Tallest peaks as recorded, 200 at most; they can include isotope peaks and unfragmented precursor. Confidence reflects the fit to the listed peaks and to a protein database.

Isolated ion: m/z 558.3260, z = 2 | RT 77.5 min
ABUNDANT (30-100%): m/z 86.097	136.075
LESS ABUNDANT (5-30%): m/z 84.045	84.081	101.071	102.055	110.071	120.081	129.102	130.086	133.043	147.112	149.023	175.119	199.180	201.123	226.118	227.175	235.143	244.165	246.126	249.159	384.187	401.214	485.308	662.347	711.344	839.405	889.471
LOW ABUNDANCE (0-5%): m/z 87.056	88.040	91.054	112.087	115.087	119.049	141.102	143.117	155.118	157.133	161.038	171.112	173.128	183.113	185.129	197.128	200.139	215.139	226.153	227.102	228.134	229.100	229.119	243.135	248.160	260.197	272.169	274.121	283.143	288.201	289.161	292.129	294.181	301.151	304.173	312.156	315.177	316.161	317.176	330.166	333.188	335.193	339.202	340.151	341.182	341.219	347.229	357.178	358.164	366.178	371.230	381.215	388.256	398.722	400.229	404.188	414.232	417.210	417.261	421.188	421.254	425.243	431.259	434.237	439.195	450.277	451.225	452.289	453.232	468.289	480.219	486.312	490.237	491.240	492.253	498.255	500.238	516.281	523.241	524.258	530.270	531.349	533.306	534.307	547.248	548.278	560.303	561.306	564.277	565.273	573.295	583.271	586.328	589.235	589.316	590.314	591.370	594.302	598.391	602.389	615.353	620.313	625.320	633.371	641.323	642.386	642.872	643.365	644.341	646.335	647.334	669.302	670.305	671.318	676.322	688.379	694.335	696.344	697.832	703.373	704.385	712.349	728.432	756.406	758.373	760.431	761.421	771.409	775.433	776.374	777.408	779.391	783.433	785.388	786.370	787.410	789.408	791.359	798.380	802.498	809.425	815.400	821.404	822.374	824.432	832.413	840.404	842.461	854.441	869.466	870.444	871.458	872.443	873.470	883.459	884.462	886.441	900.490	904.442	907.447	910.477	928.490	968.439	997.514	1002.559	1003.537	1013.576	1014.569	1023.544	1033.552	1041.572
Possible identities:
1) ILNLEVTGTR: 99%
Formula: C48H86N14O16; Monoisotopic mass: 1114.6346 Da; Precursor mass error: +2.5 ppm; Intensity explained: 33%; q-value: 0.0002; Observed mass: 1114.637 Da
Matched peaks: 175.12: y(1), 333.19: y(3), 434.24: y(4), 533.31: y(5), 662.35: y(6), 775.43: y(7), 889.47: y(8), 1002.56: y(9), 227.18: b(2), 341.22: b(3), 315.18: y(3)-H2O, 316.16: y(3)-NH3, 417.21: y(4)-NH3, 516.28: y(5)-NH3, 644.34: y(6)-H2O, 871.46: y(8)-H2O, 872.44: y(8)-NH3, 199.18: a(2), 312.16: internal EVT-H2O, 330.17: internal EVT, 357.18: internal NLE, 84.05: E-H2O immonium, 86.10: L/I immonium, 87.06: N immonium, 102.06: E immonium, 112.09: R-NH3 immonium, 534.31: y(5) 13C
Probably co-isolated: LYQFYPER/2 at m/z 558.28, with 401.21: y(3), 564.28: y(4), 711.34: y(5), 839.41: y(6)

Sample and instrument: The sample originates from Schistosoma mansoni. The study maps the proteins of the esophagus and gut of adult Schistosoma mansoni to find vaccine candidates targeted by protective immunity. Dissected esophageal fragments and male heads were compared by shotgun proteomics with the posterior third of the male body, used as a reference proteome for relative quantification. Sample conditions: material: male posterior third (back end); time: adult, 45 days after mouse infection; sex: male. Protein cleavage by trypsin.